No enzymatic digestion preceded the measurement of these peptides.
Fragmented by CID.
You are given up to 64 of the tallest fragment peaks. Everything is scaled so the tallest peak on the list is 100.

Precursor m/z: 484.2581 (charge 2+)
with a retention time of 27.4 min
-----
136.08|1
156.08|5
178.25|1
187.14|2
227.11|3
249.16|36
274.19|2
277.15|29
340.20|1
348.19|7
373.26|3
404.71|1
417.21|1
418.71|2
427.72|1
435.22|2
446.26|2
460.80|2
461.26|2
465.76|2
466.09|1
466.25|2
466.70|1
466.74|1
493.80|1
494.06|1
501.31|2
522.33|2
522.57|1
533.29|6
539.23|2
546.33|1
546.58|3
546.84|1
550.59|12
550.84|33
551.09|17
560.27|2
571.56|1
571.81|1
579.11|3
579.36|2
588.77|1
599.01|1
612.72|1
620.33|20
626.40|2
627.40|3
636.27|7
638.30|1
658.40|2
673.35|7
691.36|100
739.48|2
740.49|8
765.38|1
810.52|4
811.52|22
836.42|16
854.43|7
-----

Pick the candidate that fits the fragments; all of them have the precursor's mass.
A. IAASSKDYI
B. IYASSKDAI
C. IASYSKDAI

B
For the b and y ions, the match counts are 5 for A, 12 for B and 8 for C.

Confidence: very strong, 99%
Ions assigned:
136.08 immonium Y
249.16 a2
277.15 b2
348.19 b3
417.21 b4-H2O
418.71 b8(2+)
427.72 y8(2+)
435.22 b4
446.26 y4
533.29 y5
620.33 y6
673.35 y7-H2O
691.36 y7
765.38 b7
836.42 b8
854.43 y8
Likely also present: GRTVLVIAH, charge 2, m/z 483.30; its peaks: y1 156.08, y2 227.11, y3 340.20, b6 626.40, b7 739.48, b8 810.52